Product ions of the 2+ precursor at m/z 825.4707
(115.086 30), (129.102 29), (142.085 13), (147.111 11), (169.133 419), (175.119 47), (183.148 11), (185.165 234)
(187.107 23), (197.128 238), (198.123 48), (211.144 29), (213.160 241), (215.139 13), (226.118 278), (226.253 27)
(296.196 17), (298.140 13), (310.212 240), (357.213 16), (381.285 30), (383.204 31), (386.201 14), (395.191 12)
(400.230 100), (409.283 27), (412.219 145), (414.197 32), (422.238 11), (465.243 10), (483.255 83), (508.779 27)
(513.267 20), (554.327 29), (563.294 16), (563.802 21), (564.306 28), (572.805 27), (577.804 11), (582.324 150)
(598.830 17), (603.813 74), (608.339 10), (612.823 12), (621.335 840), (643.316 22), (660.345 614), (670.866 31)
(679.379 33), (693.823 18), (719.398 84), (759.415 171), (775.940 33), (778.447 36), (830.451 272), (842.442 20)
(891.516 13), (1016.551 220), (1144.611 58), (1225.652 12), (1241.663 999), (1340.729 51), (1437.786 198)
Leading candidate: VLPVPQK(cm)AVPYPQR
Chance of being right: 75%
Next best: something unlisted (25%)
Precursor neutral mass: 1648.927 Da
Matched peaks: [(169.13, "int PV-28"), (175.12, "y1"), (183.15, "int LP-28"), (185.17, "a2"), (197.13, "int PV"), (198.12, "int PQ-28"), (211.14, "int LP"), (213.16, "b2"), (226.12, "int PQ"), (310.21, "b3"), (357.21, "int K(cm)AV"), (381.29, "a4"), (383.20, "y3-17"), (386.20, "int QK(cm)A"), (400.23, "y3"), (409.28, "b4"), (412.22, "int PQK(cm)"), (422.24, "int PVPQ"), (483.26, "int PQK(cm)A"), (508.78, "y8^2"), (563.29, "y4"), (572.81, "y9^2"), (582.32, "int PQK(cm)AV"), (608.34, "int PVPQK(cm)"), (612.82, "y10-17^2"), (621.34, "y10^2"), (643.32, "y5-17"), (660.35, "y5"), (670.87, "y11^2"), (679.38, "int PVPQK(cm)A"), (719.40, "y12^2"), (759.42, "y6"), (775.94, "y13^2"), (830.45, "y7"), (1016.55, "y8"), (1144.61, "y9"), (1241.66, "y10"), (1340.73, "y11"), (1437.79, "y12")]

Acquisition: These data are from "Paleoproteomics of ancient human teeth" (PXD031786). Sample source (organism): Homo sapiens. Experimental condition: material: ancient tooth. The digesting enzyme was trypsin. The peptides were measured on Orbitrap Exploris 480.